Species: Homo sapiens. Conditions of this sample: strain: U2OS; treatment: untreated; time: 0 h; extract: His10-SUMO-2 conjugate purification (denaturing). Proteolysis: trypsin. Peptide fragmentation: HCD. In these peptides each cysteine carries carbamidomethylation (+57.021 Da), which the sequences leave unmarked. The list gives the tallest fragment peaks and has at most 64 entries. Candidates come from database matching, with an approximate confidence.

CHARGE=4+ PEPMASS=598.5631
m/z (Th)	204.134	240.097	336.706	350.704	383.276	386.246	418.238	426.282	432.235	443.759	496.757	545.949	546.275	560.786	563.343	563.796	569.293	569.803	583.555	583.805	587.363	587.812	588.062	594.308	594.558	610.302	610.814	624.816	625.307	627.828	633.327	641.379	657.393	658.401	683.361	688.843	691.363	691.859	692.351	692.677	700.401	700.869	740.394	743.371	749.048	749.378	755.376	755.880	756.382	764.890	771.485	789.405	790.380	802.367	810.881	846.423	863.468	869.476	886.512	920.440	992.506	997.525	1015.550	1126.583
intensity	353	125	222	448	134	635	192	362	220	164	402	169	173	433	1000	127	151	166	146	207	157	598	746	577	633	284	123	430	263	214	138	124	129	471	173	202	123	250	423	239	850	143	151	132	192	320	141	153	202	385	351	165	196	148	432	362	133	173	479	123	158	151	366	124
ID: (+43.01)-LLRHHYEQQQEDLARNLGK
Probability correct: 99%
Modified residues: carbamylation on the N-terminus; Chemical formula: C102H163N35O32; Precursor mass error: +1.2 ppm; Matched intensity: 70%; Bonds covered: 15 of 18; Residues whose order the peaks leave open: L1-R3, R15-N16
Matched peaks: y2 (204.13); b5^2 (350.70); y7^2 (386.25); b3 (426.28); b6^2 (432.24); y8^2 (443.76); b7^2 (496.76); b8^2 (560.79); b4 (563.34); y10-NH3^2 (563.80); y5 (587.36); prec-NH3^4 (594.31); prec-NH3^4 isotope (594.56); y15^3 (610.30); b9^2 (624.82); y11-NH3^2 (627.83); y6-NH3 (641.38); y6 (658.40); b10^2 (688.84); y12-H2O^2 (691.36); y12-NH3^2 (691.86); b16^3 (692.35); b5 (700.40); b18^3 (749.05); b18^3 isotope (749.38); y13-H2O^2 (755.88); y13-NH3^2 (756.38); y13^2 (764.89); y7 (771.49); b12-NH3^2 (802.37); b12^2 (810.88); y14^2 (846.42); b6 (863.47); y8 (886.51); b7 (992.51); y9 (1015.55); y10-NH3 (1126.58)